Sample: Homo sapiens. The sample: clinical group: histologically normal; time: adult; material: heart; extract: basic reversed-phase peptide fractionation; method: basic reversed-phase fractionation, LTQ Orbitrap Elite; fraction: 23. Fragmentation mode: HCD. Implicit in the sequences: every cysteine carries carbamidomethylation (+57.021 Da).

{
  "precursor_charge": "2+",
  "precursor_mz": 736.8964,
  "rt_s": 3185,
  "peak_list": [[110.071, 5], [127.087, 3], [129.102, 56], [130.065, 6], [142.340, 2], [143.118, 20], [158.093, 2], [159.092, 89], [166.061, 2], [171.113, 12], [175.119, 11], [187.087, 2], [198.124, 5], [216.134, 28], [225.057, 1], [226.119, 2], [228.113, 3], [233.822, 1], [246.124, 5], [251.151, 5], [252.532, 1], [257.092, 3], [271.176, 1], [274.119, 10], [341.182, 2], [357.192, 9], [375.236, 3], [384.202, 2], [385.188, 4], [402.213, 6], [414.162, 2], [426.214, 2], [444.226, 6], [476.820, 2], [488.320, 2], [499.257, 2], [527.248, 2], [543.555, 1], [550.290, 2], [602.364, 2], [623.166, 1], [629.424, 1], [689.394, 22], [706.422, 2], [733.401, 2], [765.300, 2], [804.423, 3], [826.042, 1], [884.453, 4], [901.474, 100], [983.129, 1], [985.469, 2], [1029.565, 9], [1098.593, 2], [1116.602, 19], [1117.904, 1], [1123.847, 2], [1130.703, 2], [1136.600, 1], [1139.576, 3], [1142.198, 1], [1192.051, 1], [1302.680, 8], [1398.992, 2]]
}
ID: AVWSKPDSNLSLR (very strong)
Modifications: none; Elemental formula: C65H105N19O20; Calculated monoisotopic mass: 1471.7783 Da; Bond coverage: 10 of 12; From protein: Titin (TTN, Q8WZ42)
Peak assignments: 143.118 a2, 158.093 y1-NH3, 159.092 W immonium, 171.113 b2, 175.119 y1, 198.124 internal SK-H2O, 216.134 internal SK, 246.124 internal WS-CO, 271.176 y2-NH3, 274.119 internal WS, 341.182 internal KPD, 357.192 b3, 375.236 y3, 384.202 internal WSK-H2O, 402.213 internal WSK, 414.162 internal PDSN, 426.214 b4-H2O, 444.226 b4, 488.320 y4, 527.248 internal PDSNL, 550.290 y10-NH3++, 602.364 y5, 689.394 y6, 804.423 y7, 884.453 y8-NH3, 901.474 y8, 985.469 b9, 1029.565 y9, 1098.593 y10-H2O, 1116.602 y10, 1302.680 y11